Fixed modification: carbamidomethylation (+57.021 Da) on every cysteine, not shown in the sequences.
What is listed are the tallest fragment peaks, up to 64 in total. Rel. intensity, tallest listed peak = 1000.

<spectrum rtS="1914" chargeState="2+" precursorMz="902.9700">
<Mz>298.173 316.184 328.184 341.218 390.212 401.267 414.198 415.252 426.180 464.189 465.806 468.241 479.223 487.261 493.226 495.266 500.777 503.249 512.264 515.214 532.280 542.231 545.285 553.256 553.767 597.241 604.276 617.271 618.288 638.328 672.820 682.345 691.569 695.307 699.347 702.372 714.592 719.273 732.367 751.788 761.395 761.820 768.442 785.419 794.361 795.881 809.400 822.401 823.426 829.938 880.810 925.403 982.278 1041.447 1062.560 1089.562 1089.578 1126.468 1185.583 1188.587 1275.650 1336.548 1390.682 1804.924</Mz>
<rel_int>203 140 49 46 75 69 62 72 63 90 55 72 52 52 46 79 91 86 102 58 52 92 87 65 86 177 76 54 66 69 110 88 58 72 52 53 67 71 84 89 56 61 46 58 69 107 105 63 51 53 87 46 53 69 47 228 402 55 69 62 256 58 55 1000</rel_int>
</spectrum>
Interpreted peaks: y7 (822.401) | y8++ +L (468.241) | y10 +PG (1089.562) | y10++ (545.285) | y11 +W (1275.650) | y11++ (638.328) | y12 +D (1390.682) | b3 +TTI (316.184) | b4 +V (415.252) | b3-H2O (298.173) | b5-H2O (512.264) | b11-H2O (1185.583) | prec (1804.924) | int. IVD (328.184)
Candidates, best first: {"TTIVDWPGLGYSDRPK": 0.90}
Elemental formula: C82H125N21O25 | Theoretical neutral mass: 1803.9155 Da | Explained intensity: 39% | Backbone bonds with an ion: 6 of 15 | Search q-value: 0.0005

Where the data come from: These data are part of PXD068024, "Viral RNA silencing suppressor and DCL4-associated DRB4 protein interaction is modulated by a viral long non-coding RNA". Source species: Nicotiana benthamiana. Sample details: material: leaf; treatment: TurboID-EYFP-p14 (bait); extract: streptavidin enrichment of biotinylated proteins; dose: 200 µM biotin; time: 40 h post-infiltration plus 6 h biotin; method: timsTOF Pro 2, DDA. The digestion used trypsin.